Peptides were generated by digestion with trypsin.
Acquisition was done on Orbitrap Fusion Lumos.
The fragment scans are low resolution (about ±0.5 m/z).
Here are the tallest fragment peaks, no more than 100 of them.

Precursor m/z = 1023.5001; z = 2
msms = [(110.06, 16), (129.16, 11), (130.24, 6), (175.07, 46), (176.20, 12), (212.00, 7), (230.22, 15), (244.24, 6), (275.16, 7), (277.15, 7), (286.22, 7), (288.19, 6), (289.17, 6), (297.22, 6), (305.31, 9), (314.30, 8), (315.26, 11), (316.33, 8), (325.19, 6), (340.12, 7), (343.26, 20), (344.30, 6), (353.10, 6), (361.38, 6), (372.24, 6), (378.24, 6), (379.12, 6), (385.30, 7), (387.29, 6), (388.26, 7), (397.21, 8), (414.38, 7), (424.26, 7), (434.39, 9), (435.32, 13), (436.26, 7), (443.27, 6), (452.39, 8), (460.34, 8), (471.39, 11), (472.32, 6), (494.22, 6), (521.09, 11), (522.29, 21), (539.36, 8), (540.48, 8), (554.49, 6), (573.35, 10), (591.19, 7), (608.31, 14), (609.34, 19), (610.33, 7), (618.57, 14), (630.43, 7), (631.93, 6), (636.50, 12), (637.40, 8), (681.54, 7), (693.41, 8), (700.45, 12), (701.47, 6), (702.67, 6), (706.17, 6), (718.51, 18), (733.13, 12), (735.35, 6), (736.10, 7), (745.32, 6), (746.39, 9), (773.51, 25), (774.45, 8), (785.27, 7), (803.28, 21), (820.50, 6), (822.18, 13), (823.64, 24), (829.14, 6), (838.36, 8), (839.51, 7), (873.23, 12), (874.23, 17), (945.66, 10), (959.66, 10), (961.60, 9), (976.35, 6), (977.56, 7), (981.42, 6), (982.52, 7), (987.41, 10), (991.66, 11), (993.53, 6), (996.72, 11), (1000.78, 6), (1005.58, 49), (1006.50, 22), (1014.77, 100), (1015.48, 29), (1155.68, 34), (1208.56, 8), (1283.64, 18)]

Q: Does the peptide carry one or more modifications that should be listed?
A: None.

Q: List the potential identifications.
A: QGTHDSHGAPLGDAEIALTR - near certain, 99%

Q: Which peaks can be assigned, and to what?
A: [(1014.77, "precursor-H2O^2"), (175.07, "y1"), (1155.68, "y11"), (773.51, "y7"), (803.28, "b8-NH3"), (522.29, "b5-NH3"), (609.34, "b6-NH3"), (1283.64, "y13"), (874.23, "b9-NH3"), (110.06, "immonium H"), (608.31, "b6-H2O"), (873.23, "b9-H2O"), (521.09, "b5-H2O or y10-H2O^2"), (959.66, "y19^2"), (945.66, "y9"), (573.35, "y5"), (746.39, "b7-NH3"), (1208.56, "y12-H2O"), (774.45, "y7 iso1"), (460.34, "y4"), (539.36, "b5"), (424.26, "b4"), (610.33, "b6-NH3 iso1"), (372.24, "y3-NH3"), (443.27, "y4-NH3"), (735.35, "a7"), (745.32, "b7-H2O")]

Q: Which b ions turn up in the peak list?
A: b4 and b5.

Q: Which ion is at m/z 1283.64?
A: The peak at m/z 1283.64 is assigned to y13, which represents the last 13 residues (GAPLGDAEIALTR), charge 1+.